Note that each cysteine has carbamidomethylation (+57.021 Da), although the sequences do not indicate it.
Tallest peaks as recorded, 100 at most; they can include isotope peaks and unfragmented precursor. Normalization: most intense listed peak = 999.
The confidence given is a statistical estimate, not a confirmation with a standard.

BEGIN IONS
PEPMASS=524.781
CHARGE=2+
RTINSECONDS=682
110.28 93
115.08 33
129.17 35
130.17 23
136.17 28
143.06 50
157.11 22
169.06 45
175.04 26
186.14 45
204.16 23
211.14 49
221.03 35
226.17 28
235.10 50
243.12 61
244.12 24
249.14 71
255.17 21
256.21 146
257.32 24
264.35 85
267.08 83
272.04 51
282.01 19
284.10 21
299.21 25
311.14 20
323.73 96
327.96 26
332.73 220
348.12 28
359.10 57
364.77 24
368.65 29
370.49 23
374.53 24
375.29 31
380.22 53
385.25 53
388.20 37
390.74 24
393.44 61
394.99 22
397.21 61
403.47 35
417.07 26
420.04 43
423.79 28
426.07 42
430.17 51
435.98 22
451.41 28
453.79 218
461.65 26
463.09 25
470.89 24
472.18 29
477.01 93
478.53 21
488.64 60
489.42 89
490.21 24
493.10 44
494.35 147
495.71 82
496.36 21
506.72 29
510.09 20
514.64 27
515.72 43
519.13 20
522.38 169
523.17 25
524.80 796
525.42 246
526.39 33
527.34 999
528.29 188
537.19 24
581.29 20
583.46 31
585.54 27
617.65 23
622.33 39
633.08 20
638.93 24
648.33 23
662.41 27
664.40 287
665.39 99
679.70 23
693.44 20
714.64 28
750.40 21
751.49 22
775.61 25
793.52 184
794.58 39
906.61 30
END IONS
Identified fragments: 527.34 y5; 264.35 y5++; 664.40 y6 +H; 332.73 y6++; 793.52 y7 +E; 906.61 y8 +I; 453.79 y8++; 489.42 y9++ +A; 143.06 b2 +AA; 256.21 b3 +I; 385.25 b4 +E; 522.38 b5 +H; 157.11 y1-H2O; 323.73 y6-H2O++; 115.08 a2; 494.35 a5; 110.28 Imm-H; 528.29 y5 isotope; 665.39 y6 isotope; 794.58 y7 isotope
Best candidate: AAIEHPASPR
Reliability: 99%
Modified residues: none; Explained intensity: 47%; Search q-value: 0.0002; Protein's organism: Methylorubrum extorquens; Neutral mass: 1047.547 Da; Residues the ladder does not order: P6-R10

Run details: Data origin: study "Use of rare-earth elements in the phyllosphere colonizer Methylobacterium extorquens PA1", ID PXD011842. Source species: Methylorubrum extorquens PA1. Sample details: strain: PA1; material: bacterial cells. Protease for the digest: trypsin. Instrument = Orbitrap Fusion; fragmentation = HCD. Fragment m/z values are accurate only to about 0.5.